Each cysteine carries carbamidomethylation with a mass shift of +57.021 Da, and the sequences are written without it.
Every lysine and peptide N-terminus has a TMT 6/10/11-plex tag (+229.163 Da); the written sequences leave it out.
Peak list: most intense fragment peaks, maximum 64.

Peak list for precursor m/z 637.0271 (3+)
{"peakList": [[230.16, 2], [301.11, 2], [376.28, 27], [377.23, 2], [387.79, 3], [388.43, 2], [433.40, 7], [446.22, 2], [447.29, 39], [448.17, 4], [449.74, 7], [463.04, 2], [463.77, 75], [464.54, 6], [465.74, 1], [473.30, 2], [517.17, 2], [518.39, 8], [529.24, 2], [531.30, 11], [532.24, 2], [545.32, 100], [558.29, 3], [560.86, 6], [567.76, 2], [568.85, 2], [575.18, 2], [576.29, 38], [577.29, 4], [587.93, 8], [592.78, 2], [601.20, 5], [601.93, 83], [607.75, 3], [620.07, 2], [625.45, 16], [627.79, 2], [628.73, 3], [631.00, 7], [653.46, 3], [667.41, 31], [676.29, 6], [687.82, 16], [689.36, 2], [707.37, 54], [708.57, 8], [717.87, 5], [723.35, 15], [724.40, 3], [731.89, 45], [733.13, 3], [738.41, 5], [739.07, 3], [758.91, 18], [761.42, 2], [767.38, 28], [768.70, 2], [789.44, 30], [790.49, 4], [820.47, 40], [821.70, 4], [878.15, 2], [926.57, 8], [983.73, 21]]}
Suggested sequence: ELGFLHYLMEAK (99%)
PTMs: only the fixed ones
Elemental formula: C84[13C]8H143N17[15N]2O22S
Mass error: +0.5 ppm
Intensity explained: 74%
Cleavages seen: 8 of 11
Protein's organism: Paratrimastix pyriformis
Precursor neutral mass: 1908.059 Da
Specificity: one end was not made by the enzyme
Ion assignments: y1 at 376.28, y1 isotope at 377.23, y2 at 447.29, y2 isotope at 448.17, b6++ at 463.77, b7++ at 545.32, y3-H2O at 558.29, y7++ at 560.86, y3 at 576.29, y3 isotope at 577.29, b8++ at 601.93, b9++ at 667.41, b4 at 676.29, y4-H2O at 689.36, y4 at 707.37, y4 isotope at 708.57, b10-H2O++ or b10-NH3++ at 723.35, b10++ at 731.89, b5 at 789.44, b5 isotope at 790.49, y5 at 820.47, b6 at 926.57

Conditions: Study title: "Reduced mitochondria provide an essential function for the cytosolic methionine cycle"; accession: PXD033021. Sampled organism(s): Paratrimastix pyriformis. Recorded for this sample: material: cells; tmt channels: differential centrifugation subcellular fractions (LOPIT). The enzyme used for digestion was trypsin. Mass spectrometer Orbitrap Fusion, fragmentation CID. MS2 resolution: low (0.5 m/z tolerance).